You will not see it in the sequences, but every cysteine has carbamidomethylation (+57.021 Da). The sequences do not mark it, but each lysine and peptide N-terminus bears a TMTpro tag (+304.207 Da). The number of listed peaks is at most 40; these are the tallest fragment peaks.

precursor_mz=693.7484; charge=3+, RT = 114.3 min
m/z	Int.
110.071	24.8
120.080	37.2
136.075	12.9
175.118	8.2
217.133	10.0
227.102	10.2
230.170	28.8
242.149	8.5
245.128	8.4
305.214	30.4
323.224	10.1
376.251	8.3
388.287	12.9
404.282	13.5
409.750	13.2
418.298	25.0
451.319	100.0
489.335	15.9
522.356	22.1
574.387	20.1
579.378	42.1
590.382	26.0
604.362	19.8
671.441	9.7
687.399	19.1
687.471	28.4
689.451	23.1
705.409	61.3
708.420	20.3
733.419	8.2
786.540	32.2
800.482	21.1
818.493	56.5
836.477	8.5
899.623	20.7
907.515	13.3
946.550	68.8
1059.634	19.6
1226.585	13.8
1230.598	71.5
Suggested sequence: LADTLQILAQEGAK
Confidence: 0.99
Modifications: only the fixed ones | Molecular formula: C80[13C]14H161N19[15N]4O28 | Calculated monoisotopic mass: 2078.2233 Da | Precursor error: +0.1 ppm | Bonds covered: 13 of 13 | From protein: Glutathione hydrolase 1 proenzyme (Ggt1, Q60928) | Residues: 212-225
Explained peaks: 242.149 [internal LQ]; 305.214 [intact tag]; 418.298 [b1]; 451.319 [y1]; 489.335 [b2]; 522.356 [y2]; 579.378 [y3]; 604.362 [b3]; 687.399 [b4-H2O]; 705.409 [b4]; 708.420 [y4]; 800.482 [b5-H2O]; 818.493 [b5]; 836.477 [y5]; 907.515 [y6]; 946.550 [b6]; 1059.634 [b7]

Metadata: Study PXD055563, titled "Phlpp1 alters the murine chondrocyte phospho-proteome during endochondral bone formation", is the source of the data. Taxon: Mus musculus. The sample: material: chondrocytes; extract: total protein (unenriched); fraction: 01. Protease: trypsin. The instrument in this experiment was Orbitrap Fusion Lumos.